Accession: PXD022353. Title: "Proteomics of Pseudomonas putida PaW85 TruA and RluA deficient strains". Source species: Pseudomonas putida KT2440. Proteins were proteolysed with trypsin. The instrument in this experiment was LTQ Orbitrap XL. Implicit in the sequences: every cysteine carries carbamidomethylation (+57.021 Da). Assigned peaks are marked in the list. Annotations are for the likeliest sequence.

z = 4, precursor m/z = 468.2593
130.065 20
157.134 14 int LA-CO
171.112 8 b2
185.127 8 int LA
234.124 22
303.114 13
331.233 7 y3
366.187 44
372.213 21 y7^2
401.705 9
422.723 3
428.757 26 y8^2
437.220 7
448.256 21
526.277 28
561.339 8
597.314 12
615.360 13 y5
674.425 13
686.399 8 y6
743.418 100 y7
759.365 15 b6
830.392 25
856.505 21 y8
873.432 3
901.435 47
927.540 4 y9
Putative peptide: LGMDRWLAALGAFHLAK (firm)
PTMs: none | Matched intensity: 47% | Bond coverage: 8 of 16 | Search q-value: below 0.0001 | From protein: Type III pantothenate kinase (coaX, Q88QQ0) | Protein positions: 99-115 | Protein's organism: Pseudomonas putida | Observed mass: 1869.008 Da | Stretches of unproven order: L1-G2, M3-W6, L7-A8, F13-H14, L15-K17